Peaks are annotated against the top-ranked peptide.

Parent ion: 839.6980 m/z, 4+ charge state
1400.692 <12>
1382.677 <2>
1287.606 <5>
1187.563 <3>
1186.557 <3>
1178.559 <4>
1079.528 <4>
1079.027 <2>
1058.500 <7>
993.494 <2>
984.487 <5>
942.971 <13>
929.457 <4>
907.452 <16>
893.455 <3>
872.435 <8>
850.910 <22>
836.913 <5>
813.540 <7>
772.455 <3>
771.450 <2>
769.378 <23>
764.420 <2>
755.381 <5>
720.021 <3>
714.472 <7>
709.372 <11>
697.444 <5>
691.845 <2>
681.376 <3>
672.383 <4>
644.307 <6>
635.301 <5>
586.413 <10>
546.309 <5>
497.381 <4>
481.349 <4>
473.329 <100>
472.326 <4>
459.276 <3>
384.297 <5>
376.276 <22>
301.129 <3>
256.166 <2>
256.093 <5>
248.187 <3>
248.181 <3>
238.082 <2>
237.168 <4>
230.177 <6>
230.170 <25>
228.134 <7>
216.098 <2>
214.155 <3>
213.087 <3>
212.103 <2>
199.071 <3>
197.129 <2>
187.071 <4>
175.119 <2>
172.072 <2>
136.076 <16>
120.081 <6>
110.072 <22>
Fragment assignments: 376.276 [y1 +K[TMT6plex]], 473.329 [y2 +P], 237.168 [y2^2], 586.413 [y3 +L], 714.472 [y4 +Q], 813.540 [y5 +V], 459.276 [b3 +[TMT6plex]-TGA], 546.309 [b4 +S], 709.372 [b5 +Y], 872.435 [b6 +Y], 929.457 [b7 +G], 1058.500 [b8 +E], 1186.557 [b9 +Q], 1287.606 [b10 +T], 1400.692 [b11 +L], 769.378 [b12^2 +H], 850.910 [b13^2 +Y], 907.452 [b14^2 +I], 942.971 [b15^2 +A], 993.494 [b16^2 +T], 1079.027 [b18^2 +NG], 697.444 [y4-NH3], 1382.677 [b11-H2O], 984.487 [b16-H2O^2], 1178.559 [b20-NH3^2], 681.376 [a5], 172.072 [internal NG], 187.071 [internal GE], 216.098 [internal TN], 228.134 [internal VQ], 301.129 [internal HY], 110.072 [immonium H], 136.076 [immonium Y], 230.170 [intact tag], 1079.528 [b18^2 iso1], 1187.563 [b9 iso1]
Peptide matches:
1. [TMT6plex]-TGASYYGEQTLHYIATNGESAVVQLPK[TMT6plex] (almost certain)
Mods: a TMT 6/10/11-plex tag on the N-terminus and a TMT 6/10/11-plex tag on K27 | Formula: C145[13C]8H237N35[15N]2O47 | Intensity explained: 80% | Backbone bonds with an ion: 20 of 26 | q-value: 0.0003 | Source protein: Eukaryotic translation initiation factor 2A (EIF2A, Q9BY44) | Residues: 246-272 | Order not shown by the fragments: T1-A3, N17-G18, E19-V22

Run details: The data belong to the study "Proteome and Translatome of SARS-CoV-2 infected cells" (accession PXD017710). Sample species: Homo sapiens. Recorded for this sample: run type: fraction series; material: cells; fraction: 5. Digested with trypsin. MS instrument: Q Exactive HF | fragmentation: HCD.